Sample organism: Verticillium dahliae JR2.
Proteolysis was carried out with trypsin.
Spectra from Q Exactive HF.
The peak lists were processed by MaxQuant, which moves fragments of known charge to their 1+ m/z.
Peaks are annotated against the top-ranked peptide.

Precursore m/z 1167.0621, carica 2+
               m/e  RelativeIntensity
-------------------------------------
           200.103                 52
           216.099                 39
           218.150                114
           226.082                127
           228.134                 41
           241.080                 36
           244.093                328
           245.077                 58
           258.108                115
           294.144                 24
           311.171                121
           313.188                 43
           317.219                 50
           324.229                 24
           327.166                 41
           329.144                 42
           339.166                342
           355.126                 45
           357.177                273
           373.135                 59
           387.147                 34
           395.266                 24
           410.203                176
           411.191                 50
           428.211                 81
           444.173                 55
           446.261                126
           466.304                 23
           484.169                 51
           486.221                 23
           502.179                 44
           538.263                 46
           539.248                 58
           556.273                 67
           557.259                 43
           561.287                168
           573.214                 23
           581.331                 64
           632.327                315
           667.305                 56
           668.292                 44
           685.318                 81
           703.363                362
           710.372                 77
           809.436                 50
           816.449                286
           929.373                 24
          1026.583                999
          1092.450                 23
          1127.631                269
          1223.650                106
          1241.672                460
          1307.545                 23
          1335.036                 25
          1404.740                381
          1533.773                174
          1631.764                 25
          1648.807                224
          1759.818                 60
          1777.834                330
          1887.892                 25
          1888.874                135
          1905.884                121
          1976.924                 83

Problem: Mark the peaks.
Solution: 218.150: y2 +AK, 317.219: y3 +V, 446.261: y4 +E, 561.287: y5 +D, 632.327: y6 +A, 703.363: y7 +A, 816.449: y8 +L, 1026.583: y10 +PI, 1127.631: y11 +T, 1241.672: y12 +N, 1404.740: y13 +Y, 1533.773: y14 +E, 1648.807: y15 +D, 1777.834: y16 +E, 244.093: b2 +EN, 357.177: b3 +L, 428.211: b4 +A, 556.273: b5 +Q, 685.318: b6 +E, 1092.450: b9 +DEY, 1307.545: b11 +NT, 1631.764: y15-NH3, 1888.874: y17-NH3, 226.082: b2-H2O, 339.166: b3-H2O, 410.203: b4-H2O, 411.191: b4-NH3, 538.263: b5-H2O, 539.248: b5-NH3, 667.305: b6-H2O, 668.292: b6-NH3, 216.099: a2, 200.103: AQ internal, 228.134: NL internal, 245.077: ED internal, 258.108: QE internal, 313.188: LAQ internal, 324.229: PIL internal, 329.144: AQE internal, 355.126: QED-H2O internal, 373.135: QED internal, 395.266: PILA internal, 444.173: AQED internal, 466.304: PILAA internal, 502.179: QEDE internal, 581.331: PILAAD internal

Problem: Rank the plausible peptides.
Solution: ENLAQEDEYNTPILAADEVAK
Confidence in the match: near certain

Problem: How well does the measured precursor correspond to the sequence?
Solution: Using the theoretical m/z of 1167.0608, one obtains an error of +1.1 ppm.

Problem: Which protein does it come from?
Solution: Altered inheritance of mitochondria protein 21 (BJF96_g2943, A0AA44WLL6), residues 394 to 414; number of other genes with the same peptide: 1.